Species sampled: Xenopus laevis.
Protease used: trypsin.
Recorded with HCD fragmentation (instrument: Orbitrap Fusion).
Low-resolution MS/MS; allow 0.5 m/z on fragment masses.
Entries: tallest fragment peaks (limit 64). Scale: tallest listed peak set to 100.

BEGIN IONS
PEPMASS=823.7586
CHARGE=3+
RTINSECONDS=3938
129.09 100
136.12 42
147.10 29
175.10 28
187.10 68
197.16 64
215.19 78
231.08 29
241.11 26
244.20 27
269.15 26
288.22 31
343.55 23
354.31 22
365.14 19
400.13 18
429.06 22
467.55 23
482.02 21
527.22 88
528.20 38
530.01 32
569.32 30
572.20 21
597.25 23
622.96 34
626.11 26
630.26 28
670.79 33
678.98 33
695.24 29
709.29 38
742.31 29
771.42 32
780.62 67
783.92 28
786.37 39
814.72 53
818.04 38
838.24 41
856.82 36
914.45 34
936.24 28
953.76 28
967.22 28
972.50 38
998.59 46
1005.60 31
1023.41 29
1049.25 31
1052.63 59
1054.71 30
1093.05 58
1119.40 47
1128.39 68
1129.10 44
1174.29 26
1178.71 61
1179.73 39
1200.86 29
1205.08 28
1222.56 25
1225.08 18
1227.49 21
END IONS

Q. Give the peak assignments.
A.
527.22	y4+
626.11	y5+
1227.49	y10+
678.98	y11++
914.45	y15++
1093.05	y18++
1128.39	y19++
1178.71	y20++
786.37	y20+++
215.19	b2+
771.42	b7+
972.50	b17++
197.16	b2-H2O+
187.10	a2+
818.04	precursor-H2O+++
528.20	y4+ M+1

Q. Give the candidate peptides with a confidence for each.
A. ITADELKLKTEEETELVHEEL (99%)

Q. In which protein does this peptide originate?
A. peptidylprolyl isomerase (fkbp10.L, Q9I8P8), residues 544 to 564 (other genes whose proteins hold it: 1).